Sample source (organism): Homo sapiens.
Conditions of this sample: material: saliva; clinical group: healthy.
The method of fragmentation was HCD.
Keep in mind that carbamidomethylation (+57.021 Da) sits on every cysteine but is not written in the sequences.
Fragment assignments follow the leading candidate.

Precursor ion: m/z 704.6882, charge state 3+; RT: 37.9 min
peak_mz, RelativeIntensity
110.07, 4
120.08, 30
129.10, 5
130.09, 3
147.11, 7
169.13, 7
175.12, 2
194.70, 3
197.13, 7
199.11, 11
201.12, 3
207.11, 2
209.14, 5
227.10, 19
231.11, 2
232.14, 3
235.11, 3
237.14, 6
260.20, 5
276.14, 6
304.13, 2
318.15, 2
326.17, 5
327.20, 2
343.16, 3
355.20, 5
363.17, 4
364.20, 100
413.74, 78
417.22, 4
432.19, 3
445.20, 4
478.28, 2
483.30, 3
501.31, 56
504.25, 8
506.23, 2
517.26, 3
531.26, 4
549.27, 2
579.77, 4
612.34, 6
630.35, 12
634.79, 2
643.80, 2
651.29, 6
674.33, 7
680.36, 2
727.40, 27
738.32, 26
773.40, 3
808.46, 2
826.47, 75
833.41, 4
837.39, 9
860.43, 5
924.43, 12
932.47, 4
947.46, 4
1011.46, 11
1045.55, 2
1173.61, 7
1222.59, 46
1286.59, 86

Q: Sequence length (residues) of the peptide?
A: A total of 23 residues.

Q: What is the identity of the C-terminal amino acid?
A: R, that is, arginine.

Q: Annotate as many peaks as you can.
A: [(1286.59, "y14"), (1222.59, "y14-CH4SO"), (120.08, "immonium F"), (738.32, "y8"), (924.43, "y10"), (1011.46, "y11"), (837.39, "y9"), (504.25, "y6"), (674.33, "y8-CH4SO"), (276.14, "internal-GAF"), (651.29, "y7"), (860.43, "y10-CH4SO"), (417.22, "y5"), (363.17, "internal-GAFS"), (947.46, "y11-CH4SO"), (579.77, "y12++"), (232.14, "y2"), (773.40, "y9-CH4SO"), (643.80, "y14++"), (175.12, "y1"), (634.79, "y14-H2O++"), (327.20, "internal-IVGG"), (506.23, "y11++")]

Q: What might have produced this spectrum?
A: SAIVGGGKRGAFSSVSM(ox)SGGAGR [highly likely, 90%]

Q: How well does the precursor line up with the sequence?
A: Theoretical m/z = 704.6920, thus error = -5.4 ppm.

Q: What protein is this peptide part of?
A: Keratin, type II cytoskeletal 4 (KRT4, P19013), residues 19 to 41.

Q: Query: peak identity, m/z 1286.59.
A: The peak at m/z 1286.59 comes from y14, that is, the last 14 residues (GAFSSVSMSGGAGR), charge 1+.

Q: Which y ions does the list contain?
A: y1, y2, y5, y6, y7, y8, y9, y10, y11, y12 and y14.